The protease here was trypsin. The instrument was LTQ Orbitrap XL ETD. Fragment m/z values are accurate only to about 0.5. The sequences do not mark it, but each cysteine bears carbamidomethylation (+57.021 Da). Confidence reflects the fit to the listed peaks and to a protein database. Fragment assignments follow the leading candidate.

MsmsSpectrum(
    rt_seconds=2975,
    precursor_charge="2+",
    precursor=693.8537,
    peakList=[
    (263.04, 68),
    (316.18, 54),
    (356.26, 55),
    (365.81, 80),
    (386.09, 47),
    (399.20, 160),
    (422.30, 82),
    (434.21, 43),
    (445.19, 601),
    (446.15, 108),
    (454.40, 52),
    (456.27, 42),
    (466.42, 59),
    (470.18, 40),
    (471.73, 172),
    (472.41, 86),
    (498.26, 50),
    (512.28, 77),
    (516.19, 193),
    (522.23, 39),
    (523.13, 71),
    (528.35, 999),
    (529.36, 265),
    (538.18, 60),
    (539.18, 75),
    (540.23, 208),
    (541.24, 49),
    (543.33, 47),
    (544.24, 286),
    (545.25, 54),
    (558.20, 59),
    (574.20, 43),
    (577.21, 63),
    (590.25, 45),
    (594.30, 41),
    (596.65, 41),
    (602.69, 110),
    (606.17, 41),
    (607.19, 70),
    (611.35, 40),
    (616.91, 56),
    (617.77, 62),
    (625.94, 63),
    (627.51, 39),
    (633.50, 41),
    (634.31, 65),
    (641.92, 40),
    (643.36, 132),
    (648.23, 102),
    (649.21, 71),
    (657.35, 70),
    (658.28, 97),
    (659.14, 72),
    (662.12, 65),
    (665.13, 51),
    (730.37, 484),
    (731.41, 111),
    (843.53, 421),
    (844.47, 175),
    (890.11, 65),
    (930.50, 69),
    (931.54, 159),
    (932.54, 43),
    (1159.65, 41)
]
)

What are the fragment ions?
528.35 y4, 643.36 y5, 730.37 y6, 365.81 y6++, 843.53 y7, 422.30 y7++, 471.73 y8++, 602.69 y10++, 445.19 b4, 544.24 b5, 657.35 b6, 516.19 a5, 446.15 b4 isotope, 529.36 y4 isotope, 545.25 b5 isotope, 731.41 y6 isotope, 844.47 y7 isotope

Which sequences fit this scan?
[Gln->pyro-Glu]-QAFDVLSDPQKR
Estimated probability: 99%

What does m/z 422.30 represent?
m/z 422.30: y7++, the last 7 residues (LSDPQKR), charge 2+.

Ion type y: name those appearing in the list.
y4, y5, y6, y7, y8 and y10.